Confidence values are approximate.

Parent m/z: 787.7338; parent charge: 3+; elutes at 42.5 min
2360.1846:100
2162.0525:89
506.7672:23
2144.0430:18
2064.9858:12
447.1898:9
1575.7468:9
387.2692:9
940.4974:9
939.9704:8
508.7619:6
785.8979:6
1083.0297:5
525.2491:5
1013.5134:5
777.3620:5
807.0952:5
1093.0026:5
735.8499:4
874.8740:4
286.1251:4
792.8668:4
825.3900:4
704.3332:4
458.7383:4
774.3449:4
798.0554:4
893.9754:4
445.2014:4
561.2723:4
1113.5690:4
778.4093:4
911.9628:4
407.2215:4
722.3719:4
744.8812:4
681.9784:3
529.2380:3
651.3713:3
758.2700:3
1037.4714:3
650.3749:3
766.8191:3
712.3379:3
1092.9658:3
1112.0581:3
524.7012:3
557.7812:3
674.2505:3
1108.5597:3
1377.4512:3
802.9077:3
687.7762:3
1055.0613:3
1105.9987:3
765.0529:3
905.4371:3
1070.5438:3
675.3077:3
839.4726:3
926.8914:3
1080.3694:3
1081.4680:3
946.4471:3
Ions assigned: y(3)+ = 387.2692, internal PADY = 447.1898, y(8)++ = 506.7672, y(6)+ = 778.4093, y(16)++ = 939.9704, y(9)+ = 1113.5690, y(18)+ = 2064.9858, y(19)-H2O+ = 2144.0430, y(19)+ = 2162.0525
Ranking:
1. AKPADYIDGFGLTPHEFDLVR: 90%
Elemental formula: C109H161N27O32
Calculated monoisotopic mass: 2360.1801 Da
Bonds covered: 7 of 20
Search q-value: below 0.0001
Protein: Type IV secretion system protein virB4 (CCNA_02501, A0A0H3CAP0)
Location: 704-724
Order not fixed by the main ion series: A1-K2, A4-D5, Y6-L12, P14-H15, E16-D18, L19-R21

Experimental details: The sample comes from Caulobacter vibrioides NA1000. Experimental condition: strain: NA1000; material: whole cells. Digestion enzyme: trypsin. Mass spectrometer used: timsTOF Pro.